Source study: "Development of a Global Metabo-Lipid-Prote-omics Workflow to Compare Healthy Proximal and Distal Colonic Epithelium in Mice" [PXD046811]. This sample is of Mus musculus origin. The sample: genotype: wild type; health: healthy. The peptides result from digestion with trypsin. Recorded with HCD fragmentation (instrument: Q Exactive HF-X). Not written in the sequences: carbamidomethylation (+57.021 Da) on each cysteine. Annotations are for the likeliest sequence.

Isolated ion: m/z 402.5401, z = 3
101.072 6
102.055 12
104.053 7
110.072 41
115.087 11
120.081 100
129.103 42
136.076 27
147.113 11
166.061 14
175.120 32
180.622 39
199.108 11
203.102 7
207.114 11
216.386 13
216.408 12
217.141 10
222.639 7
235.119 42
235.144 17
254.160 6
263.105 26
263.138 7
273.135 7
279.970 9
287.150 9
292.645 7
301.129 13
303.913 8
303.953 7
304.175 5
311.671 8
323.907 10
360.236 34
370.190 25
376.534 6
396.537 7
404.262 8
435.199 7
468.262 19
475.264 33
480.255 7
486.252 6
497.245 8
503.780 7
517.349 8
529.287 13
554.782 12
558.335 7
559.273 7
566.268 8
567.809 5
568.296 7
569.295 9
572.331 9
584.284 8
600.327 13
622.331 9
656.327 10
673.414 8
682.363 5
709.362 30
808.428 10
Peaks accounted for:
110.072 → Imm-H
120.081 → Imm-F
136.076 → Imm-Y
175.120 → y1+
180.622 → y3++
235.119 → b2+
235.144 → internal YV-CO
263.105 → internal FD
263.138 → internal YV
273.135 → internal HY-CO
292.645 → b5++
301.129 → internal HY
311.671 → y5++
360.236 → y3+
370.190 → a3+
396.537 → parent-H2O+++
475.264 → y4+
486.252 → y8++
497.245 → internal YVSF
554.782 → y9++
566.268 → b5-H2O+
584.284 → b5+
622.331 → y5+
709.362 → y6+
808.428 → y7+
Matches: {"PHYVSFDGKR": "confident"}
Chemical formula: C55H80N16O15
Calculated monoisotopic mass: 1204.5989 Da
Share of listed intensity explained: 59%
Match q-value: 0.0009
Source protein: Mucin-2 (Fcgbp, E9Q9C6)
Precursor neutral mass: 1204.598 Da
Order not shown by the fragments: G8-K9